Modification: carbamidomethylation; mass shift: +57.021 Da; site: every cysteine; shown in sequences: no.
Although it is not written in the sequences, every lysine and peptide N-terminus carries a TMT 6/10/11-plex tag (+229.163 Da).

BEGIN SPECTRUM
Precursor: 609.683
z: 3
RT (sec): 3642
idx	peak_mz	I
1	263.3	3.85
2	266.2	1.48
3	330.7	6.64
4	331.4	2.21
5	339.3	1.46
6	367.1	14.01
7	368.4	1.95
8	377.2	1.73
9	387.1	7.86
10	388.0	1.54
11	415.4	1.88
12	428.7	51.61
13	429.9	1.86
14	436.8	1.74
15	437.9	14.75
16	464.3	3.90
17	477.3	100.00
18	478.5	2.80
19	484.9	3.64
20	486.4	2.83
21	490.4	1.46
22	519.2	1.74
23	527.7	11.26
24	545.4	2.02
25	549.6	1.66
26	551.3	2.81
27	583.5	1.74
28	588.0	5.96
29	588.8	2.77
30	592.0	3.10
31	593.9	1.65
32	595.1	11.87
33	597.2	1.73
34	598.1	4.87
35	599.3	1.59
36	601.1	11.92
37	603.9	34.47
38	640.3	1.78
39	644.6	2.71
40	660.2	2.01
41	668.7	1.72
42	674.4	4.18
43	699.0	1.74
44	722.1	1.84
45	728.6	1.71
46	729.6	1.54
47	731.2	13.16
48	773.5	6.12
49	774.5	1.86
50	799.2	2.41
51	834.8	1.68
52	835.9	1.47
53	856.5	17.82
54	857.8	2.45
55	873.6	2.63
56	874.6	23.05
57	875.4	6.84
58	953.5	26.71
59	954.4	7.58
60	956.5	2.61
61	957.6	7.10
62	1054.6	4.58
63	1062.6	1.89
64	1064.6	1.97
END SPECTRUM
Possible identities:
1. HPPVLTPPDQEVIR	99%
Mods: only the fixed ones
Elemental formula: C80[13C]4H136N21[15N]O23
Calculated monoisotopic mass: 1826.0253 Da
Matched intensity: 72%
Backbone bonds with an ion: 6 of 13
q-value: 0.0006
Measured neutral mass: 1826.027 Da
Peaks accounted for:
477.3 → y8++
428.7 → y7++
603.9 → prec-H2O+++
953.5 → y8
874.6 → b6
856.5 → y7
437.9 → b6++
367.1 → b1
731.2 → y13++
527.7 → y9++
954.4 → y8 isotope
875.4 → b6 isotope
330.7 → b4++
773.5 → b5
1054.6 → y9
464.3 → b2
486.4 → b7++
774.5 → b5 isotope

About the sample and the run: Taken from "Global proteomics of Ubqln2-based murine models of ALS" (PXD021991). Species in the dataset: Homo sapiens and Mus musculus. Protease for the digest: trypsin. These are CID spectra. Fragments were measured at unit resolution, so match them within 0.5 m/z.